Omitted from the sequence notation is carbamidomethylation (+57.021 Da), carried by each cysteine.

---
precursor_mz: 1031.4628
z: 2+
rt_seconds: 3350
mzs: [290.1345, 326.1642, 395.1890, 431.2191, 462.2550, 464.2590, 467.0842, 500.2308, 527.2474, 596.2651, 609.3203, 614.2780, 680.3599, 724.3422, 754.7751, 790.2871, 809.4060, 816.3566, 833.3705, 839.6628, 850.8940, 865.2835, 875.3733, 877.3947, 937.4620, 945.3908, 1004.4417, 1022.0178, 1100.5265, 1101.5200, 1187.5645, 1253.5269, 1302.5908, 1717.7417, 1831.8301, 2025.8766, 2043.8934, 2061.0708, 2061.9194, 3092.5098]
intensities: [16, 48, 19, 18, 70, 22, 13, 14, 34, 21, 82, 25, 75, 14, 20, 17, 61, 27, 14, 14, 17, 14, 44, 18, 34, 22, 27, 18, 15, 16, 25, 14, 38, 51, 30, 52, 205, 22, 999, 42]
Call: ETISNSQDSYQEAFDISK
Reliability: 99%
Modifications: none
Precursor mass error: -3.1 ppm
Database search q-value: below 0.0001
Observed mass: 2060.911 Da
Order taken from the database: E1-T2, I3-S4, N5-Q7, D15-K18
Peak assignments:
462.2550  y4
609.3203  y5
680.3599  y6
809.4060  y7
937.4620  y8
1100.5265  y9
1187.5645  y10
1302.5908  y11
816.3566  y14++
1831.8301  y16
875.3733  b8
1253.5269  b11
527.2474  b5-H2O
614.2780  b6-H2O
2061.9194  precursor

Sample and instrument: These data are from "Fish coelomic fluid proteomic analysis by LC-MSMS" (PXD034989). Digestion: trypsin. Instrument for these spectra: timsTOF Pro.